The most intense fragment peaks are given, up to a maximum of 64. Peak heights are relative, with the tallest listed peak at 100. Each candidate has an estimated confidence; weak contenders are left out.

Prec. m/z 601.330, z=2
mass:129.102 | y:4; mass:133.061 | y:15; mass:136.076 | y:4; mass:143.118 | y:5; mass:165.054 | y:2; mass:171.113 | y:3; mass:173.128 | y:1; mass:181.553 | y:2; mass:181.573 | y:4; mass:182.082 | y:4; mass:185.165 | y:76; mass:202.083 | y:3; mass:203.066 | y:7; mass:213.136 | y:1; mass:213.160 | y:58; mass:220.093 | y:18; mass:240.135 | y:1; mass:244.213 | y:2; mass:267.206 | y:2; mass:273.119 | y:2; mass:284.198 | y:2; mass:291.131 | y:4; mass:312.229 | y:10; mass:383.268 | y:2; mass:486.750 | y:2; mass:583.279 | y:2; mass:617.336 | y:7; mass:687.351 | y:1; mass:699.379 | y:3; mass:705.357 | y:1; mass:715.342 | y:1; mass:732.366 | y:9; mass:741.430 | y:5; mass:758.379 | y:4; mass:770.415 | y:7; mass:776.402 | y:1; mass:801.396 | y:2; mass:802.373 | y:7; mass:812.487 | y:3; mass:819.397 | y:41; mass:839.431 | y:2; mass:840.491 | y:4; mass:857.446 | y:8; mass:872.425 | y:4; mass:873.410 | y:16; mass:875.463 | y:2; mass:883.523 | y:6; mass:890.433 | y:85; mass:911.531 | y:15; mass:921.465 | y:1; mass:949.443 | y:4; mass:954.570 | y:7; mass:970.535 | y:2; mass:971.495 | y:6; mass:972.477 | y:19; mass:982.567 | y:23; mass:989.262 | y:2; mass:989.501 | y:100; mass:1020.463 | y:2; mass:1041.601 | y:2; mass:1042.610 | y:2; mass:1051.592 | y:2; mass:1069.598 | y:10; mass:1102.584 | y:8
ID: VLVASDRVAASN
Confidence in the match: 99%
PTMs: none | Share of listed intensity explained: 87% | Taxon: Homo sapiens | Observed mass: 1200.645 Da | Order not shown by the fragments: none
Peaks accounted for:
mass:129.102 | y:4 | annotation:unassigned; mass:133.061 | y:15 | annotation:y1; mass:136.076 | y:4 | annotation:unassigned; mass:143.118 | y:5 | annotation:int(VA-CO); mass:165.054 | y:2 | annotation:unassigned; mass:171.113 | y:3 | annotation:int(VA); mass:173.128 | y:1 | annotation:unassigned; mass:181.553 | y:2 | annotation:unassigned; mass:181.573 | y:4 | annotation:unassigned; mass:182.082 | y:4 | annotation:unassigned; mass:185.165 | y:76 | annotation:a2; mass:202.083 | y:3 | annotation:y2-H2O; mass:203.066 | y:7 | annotation:y2-NH3; mass:213.136 | y:1 | annotation:unassigned; mass:213.160 | y:58 | annotation:b2; mass:220.093 | y:18 | annotation:y2; mass:240.135 | y:1 | annotation:unassigned; mass:244.213 | y:2 | annotation:unassigned; mass:267.206 | y:2 | annotation:unassigned; mass:273.119 | y:2 | annotation:y3-H2O; mass:284.198 | y:2 | annotation:int(LVA); mass:291.131 | y:4 | annotation:y3; mass:312.229 | y:10 | annotation:b3; mass:383.268 | y:2 | annotation:b4; mass:486.750 | y:2 | annotation:unassigned; mass:583.279 | y:2 | annotation:unassigned; mass:617.336 | y:7 | annotation:y6; mass:687.351 | y:1 | annotation:unassigned; mass:699.379 | y:3 | annotation:unassigned; mass:705.357 | y:1 | annotation:unassigned; mass:715.342 | y:1 | annotation:y7-NH3; mass:732.366 | y:9 | annotation:y7; mass:741.430 | y:5 | annotation:b7; mass:758.379 | y:4 | annotation:unassigned; mass:770.415 | y:7 | annotation:unassigned; mass:776.402 | y:1 | annotation:unassigned; mass:801.396 | y:2 | annotation:unassigned; mass:802.373 | y:7 | annotation:y8-NH3; mass:812.487 | y:3 | annotation:unassigned; mass:819.397 | y:41 | annotation:y8; mass:839.431 | y:2 | annotation:unassigned; mass:840.491 | y:4 | annotation:b8; mass:857.446 | y:8 | annotation:unassigned; mass:872.425 | y:4 | annotation:y9-H2O; mass:873.410 | y:16 | annotation:y9-NH3; mass:875.463 | y:2 | annotation:unassigned; mass:883.523 | y:6 | annotation:unassigned; mass:890.433 | y:85 | annotation:y9; mass:911.531 | y:15 | annotation:b9; mass:921.465 | y:1 | annotation:unassigned; mass:949.443 | y:4 | annotation:unassigned; mass:954.570 | y:7 | annotation:a10; mass:970.535 | y:2 | annotation:unassigned; mass:971.495 | y:6 | annotation:y10-H2O; mass:972.477 | y:19 | annotation:y10-NH3; mass:982.567 | y:23 | annotation:b10; mass:989.262 | y:2 | annotation:unassigned; mass:989.501 | y:100 | annotation:y10; mass:1020.463 | y:2 | annotation:unassigned; mass:1041.601 | y:2 | annotation:a11; mass:1042.610 | y:2 | annotation:a11 M+1; mass:1051.592 | y:2 | annotation:b11-H2O; mass:1069.598 | y:10 | annotation:b11; mass:1102.584 | y:8 | annotation:y11

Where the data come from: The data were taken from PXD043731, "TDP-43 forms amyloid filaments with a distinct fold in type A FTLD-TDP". The biological material was derived from Homo sapiens. The peptides come from proteins digested with chymotrypsin. Recorded with HCD fragmentation (instrument: Orbitrap Eclipse).